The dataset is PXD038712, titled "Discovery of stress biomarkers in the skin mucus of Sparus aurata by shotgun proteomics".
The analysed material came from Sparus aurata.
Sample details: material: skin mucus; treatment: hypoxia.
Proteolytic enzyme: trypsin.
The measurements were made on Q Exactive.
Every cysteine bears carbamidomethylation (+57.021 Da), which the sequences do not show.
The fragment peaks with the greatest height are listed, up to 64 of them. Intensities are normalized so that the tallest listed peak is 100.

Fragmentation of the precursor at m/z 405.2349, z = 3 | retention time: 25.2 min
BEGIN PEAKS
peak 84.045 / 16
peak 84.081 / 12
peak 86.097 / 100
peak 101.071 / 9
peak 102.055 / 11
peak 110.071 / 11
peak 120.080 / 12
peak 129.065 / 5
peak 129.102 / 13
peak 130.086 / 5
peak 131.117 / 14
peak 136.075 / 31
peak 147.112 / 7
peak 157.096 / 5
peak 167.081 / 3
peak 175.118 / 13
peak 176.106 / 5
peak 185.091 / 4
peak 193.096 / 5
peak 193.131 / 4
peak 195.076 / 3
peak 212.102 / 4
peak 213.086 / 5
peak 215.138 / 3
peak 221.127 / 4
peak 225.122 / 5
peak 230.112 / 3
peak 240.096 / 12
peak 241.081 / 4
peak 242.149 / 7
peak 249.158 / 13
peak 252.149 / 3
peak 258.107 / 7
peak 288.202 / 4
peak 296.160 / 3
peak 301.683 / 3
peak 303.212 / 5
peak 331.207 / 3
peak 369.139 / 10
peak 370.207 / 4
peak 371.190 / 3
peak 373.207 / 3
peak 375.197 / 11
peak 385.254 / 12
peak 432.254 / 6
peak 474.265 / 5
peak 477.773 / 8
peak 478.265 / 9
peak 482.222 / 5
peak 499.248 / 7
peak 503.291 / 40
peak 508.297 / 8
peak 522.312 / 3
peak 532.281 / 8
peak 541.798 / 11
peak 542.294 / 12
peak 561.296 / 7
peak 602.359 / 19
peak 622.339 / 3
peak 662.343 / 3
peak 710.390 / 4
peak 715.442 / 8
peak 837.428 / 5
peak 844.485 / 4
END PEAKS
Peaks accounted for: 147.112 = y1; 303.212 = y2; 432.254 = y3; 503.291 = y4; 252.149 = y4++; 602.359 = y5; 301.683 = y5++; 715.442 = y6; 844.485 = y7; 242.149 = b2; 370.207 = b3; 499.248 = b4; 129.102 = y1-H2O; 130.086 = y1-NH3; 477.773 = y8-H2O++; 478.265 = y8-NH3++; 541.798 = y9-H2O++; 542.294 = y9-NH3++; 225.122 = b2-NH3; 482.222 = b4-NH3; 230.112 = int(QE-CO); 240.096 = int(QE-H2O); 258.107 = int(QE); 371.190 = int(QEL); 84.045 = immonium E-H2O; 84.081 = immonium K-NH3; 86.097 = immonium L/I; 101.071 = immonium Q; 102.055 = immonium E
Top candidate: LQQELVAERK (prob. 0.99)
Monoisotopic mass: 1212.6826 Da
Precursor mass error: +0.2 ppm
Cleavages seen: 8 of 9
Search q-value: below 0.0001
Protein match: Tropomyosin 1 (TPM1, A0A671XSG1)
Protein positions: 31-40
Precursor neutral mass: 1212.683 Da